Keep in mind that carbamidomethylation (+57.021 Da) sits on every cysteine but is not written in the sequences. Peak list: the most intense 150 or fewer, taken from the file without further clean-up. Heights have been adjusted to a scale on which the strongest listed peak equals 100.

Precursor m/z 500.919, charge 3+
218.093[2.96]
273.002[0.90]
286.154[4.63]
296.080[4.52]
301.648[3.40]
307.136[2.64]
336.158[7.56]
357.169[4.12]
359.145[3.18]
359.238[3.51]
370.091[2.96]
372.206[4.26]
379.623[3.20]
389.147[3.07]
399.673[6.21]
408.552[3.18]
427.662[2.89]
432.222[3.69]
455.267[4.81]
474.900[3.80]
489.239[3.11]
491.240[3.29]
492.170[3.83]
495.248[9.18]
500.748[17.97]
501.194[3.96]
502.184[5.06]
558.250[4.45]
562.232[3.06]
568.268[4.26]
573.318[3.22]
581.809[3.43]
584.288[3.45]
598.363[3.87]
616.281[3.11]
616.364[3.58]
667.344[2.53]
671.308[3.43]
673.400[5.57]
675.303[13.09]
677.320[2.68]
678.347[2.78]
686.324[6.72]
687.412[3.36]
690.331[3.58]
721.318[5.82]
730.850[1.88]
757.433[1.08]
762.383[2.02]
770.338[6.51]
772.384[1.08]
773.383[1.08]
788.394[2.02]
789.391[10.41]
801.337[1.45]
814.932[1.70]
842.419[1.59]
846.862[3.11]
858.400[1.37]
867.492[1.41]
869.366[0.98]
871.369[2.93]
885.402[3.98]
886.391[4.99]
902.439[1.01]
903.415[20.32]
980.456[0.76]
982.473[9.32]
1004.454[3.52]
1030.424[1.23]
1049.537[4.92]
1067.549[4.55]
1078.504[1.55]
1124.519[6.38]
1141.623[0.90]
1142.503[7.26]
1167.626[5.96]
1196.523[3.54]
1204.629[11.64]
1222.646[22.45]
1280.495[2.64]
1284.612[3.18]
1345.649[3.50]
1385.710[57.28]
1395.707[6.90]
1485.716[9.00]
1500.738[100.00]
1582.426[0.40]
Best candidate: unassigned
Observed mass: 1499.735 Da

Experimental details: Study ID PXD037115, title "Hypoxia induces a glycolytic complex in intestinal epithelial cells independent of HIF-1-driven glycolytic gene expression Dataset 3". The origin of the sample is Homo sapiens. Digestion: trypsin. Data were collected on Q Exactive. The peak lists were processed by MaxQuant, which moves fragments of known charge to their 1+ m/z.